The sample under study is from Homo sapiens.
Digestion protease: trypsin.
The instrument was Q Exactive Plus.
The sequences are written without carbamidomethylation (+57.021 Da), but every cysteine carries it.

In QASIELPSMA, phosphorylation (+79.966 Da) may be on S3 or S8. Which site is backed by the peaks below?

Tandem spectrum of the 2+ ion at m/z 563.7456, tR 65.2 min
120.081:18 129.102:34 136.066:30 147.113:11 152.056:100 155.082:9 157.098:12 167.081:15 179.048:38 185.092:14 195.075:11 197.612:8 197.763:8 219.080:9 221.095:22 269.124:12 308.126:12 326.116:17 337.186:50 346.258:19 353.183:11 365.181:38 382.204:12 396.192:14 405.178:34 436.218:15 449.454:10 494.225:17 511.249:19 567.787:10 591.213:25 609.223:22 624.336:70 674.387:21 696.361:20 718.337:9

The modification resides on S3; written in full, QAS[+79.9663]IELPSMA. The ion evidence from y3 at 308.126, y4 at 405.178 and b5 at 609.223 matches a modified S3 and not a modification on S8.

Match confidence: secure
Labelled peaks:
y2 221.095
b3-H3PO4 269.124
y3 308.126
b4-H3PO4 382.204
y4 405.178
b5-H3PO4 511.249
b5-H2O 591.213
b5 609.223
b6-H3PO4 624.336